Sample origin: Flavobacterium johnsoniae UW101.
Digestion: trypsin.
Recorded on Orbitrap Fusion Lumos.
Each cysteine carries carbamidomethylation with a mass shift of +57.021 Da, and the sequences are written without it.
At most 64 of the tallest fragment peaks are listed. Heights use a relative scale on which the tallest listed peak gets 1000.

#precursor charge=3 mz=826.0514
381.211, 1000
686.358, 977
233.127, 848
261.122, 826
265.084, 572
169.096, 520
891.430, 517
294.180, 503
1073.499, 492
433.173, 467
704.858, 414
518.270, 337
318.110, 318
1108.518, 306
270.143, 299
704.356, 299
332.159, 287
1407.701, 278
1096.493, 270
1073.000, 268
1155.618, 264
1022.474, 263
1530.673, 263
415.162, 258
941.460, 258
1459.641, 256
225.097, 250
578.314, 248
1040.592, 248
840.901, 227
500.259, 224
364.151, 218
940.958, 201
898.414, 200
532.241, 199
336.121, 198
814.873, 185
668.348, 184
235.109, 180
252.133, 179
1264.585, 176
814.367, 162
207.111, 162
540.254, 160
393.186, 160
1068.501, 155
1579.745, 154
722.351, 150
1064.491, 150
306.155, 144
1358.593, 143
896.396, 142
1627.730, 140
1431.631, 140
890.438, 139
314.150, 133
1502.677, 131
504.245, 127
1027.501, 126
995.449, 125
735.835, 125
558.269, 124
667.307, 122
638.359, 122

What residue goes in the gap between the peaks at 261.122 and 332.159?
The gap equals 71.037 and corresponds to alanine (A), which has a residue mass of 71.037.

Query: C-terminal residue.
Lysine, i.e. K.

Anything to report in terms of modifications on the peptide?
Yes, it has dioxidation on M5.

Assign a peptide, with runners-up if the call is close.
YPATM[+31.9898]VTTGDHDDRVVPAHSFK, probability 90%

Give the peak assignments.
* 169.096 = internal PA
* 225.097 = internal HS
* 233.127 = a2+
* 252.133 = internal PAT-H2O
* 261.122 = b2+
* 265.084 = internal TM[+31.9898]
* 270.143 = internal PAT
* 294.180 = y2+
* 306.155 = internal PAH
* 314.150 = b3-H2O+
* 318.110 = internal ATM[+31.9898]-H2O
* 332.159 = b3+
* 336.121 = internal ATM[+31.9898]
* 364.151 = internal TM[+31.9898]V
* 381.211 = y3+
* 393.186 = internal PAHS
* 433.173 = internal PATM[+31.9898]
* 500.259 = y4-H2O+
* 518.270 = y4+
* 532.241 = internal PATM[+31.9898]V
* 540.254 = internal PAHSF
* 578.314 = y10++
* 668.348 = y6-H2O+
* 686.358 = y6+
* 704.356 = y12++
* 704.858 = y12++ iso1
* 840.901 = y15++
* 891.430 = y16++
* 940.958 = y17++
* 941.460 = y17++ iso1
* 1022.474 = y18++
* 1040.592 = y9+
* 1064.491 = y19-NH3++
* 1073.000 = y19++
* 1073.499 = y19++ iso1
* 1108.518 = y20++
* 1155.618 = y10+
* 1407.701 = y12+
* 1579.745 = y14+

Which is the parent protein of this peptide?
prolyl oligopeptidase (Fjoh_1313, A5FKD2), residues 622 to 643.